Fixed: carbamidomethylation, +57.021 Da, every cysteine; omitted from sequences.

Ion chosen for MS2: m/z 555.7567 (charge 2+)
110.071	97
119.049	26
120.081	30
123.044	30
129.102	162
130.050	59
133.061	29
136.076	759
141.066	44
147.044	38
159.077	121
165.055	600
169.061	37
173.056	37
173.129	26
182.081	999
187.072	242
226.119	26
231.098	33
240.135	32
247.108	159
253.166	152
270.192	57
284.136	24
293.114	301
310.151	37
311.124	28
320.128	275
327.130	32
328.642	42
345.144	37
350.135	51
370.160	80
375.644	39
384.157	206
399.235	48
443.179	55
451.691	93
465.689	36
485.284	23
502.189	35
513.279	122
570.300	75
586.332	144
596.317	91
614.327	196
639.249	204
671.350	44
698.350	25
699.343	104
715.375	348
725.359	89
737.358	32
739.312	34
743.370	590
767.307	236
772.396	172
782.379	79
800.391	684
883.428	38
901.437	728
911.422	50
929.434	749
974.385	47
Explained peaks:
- 182.081: y_1+ +Y
- 311.124: y_2+ +E
- 270.192: b_2+ +IR
- 399.235: b_3+ +E
- 513.279: b_4+ +N
- 614.327: b_5+ +T
- 743.370: b_6+ +E
- 800.391: b_7+ +G
- 929.434: b_8+ +E
- 293.114: y_2-H2O+
- 350.135: y_3-H2O+
- 253.166: b_2-NH3+
- 596.317: b_5-H2O+
- 725.359: b_6-H2O+
- 782.379: b_7-H2O+
- 911.422: b_8-H2O+
- 485.284: a_4+
- 586.332: a_5+
- 715.375: a_6+
- 772.396: a_7+
- 901.437: a_8+
- 159.077: internal EG-CO
- 169.061: internal EG-H2O
- 187.072: internal EG
- 231.098: internal TE
- 136.076: Imm-Y
Likeliest peptide: IRENTEGEY
P(correct): 99%
Alternative assignments: none found
Chemical formula: C46H71N13O19
Intensity explained: 68%
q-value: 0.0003

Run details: Sampled organism(s): Caenorhabditis elegans. Sample conditions: strain: syp-4::ha(ie29); gfp::cosa-1(meIs8); genotype: HA-tagged SYP-4, GFP-tagged COSA-1; material: meiotic nuclei from germline; time: young adult (48 hours after L1); medium: peptone-enriched nematode growth medium with E. coli OP50; treatment: bait: anti-HA antibody (SYP-4::HA); extract: anti-HA immunoprecipitation, in-gel digestion. The proteins had been digested by chymotrypsin.